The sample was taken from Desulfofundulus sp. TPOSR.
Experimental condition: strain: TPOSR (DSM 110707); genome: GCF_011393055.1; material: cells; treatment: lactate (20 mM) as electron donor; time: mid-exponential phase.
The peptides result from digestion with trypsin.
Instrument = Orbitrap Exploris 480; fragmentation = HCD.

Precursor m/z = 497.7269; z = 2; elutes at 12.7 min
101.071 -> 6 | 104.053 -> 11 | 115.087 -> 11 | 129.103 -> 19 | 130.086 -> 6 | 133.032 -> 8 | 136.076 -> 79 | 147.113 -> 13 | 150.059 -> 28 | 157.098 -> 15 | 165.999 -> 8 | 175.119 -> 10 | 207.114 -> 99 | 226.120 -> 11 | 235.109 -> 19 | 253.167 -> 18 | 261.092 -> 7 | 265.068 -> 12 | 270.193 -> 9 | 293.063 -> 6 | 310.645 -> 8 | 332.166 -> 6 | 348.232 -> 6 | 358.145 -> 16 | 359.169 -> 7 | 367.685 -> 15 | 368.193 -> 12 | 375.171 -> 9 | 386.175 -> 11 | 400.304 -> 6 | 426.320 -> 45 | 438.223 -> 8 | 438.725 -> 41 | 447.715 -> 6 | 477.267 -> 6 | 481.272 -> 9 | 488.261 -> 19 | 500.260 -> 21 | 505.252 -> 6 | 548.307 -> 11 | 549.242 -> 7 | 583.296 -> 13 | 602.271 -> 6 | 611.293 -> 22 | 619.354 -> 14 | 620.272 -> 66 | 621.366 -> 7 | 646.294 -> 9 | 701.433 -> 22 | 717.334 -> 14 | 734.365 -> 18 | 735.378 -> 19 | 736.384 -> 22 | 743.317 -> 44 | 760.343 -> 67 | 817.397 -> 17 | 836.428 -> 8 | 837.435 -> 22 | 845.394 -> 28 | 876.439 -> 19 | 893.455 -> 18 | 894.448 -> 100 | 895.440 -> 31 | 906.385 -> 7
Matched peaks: y_1 at 150.059 | y_3 at 375.171 | y_5 at 646.294 | y_6 at 760.343 | b_2 at 235.109 | b_4 at 505.252 | b_5 at 620.272 | b_5++ at 310.645 | b_6 at 717.334 | b_6++ at 359.169 | b_7 at 845.394 | y_2-NH3 at 261.092 | y_3-NH3 at 358.145 | y_6-NH3 at 743.317 | y_7-NH3 at 906.385 | b_5-H2O at 602.271 | a_2 at 207.114 | a_7 at 817.397 | PQ internal at 226.120 | YNRD internal at 549.242 | immonium Q at 101.071 | immonium M at 104.053 | immonium Y at 136.076
Putative IDs: {"AYNRDPQM": 0.99}
Molecular formula: C41H63N13O14S
Error: +5.5 ppm
Matched intensity: 45%
Bonds covered: 6 of 7
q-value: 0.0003
Source protein: Dissimilatory adenylylsulfate reductase beta subunit (SAMN02745219_03057, A0A1M6L4Y0)
Residues: 39-46
Termini: one end was not made by the enzyme
Residues whose order the peaks leave open: A1-Y2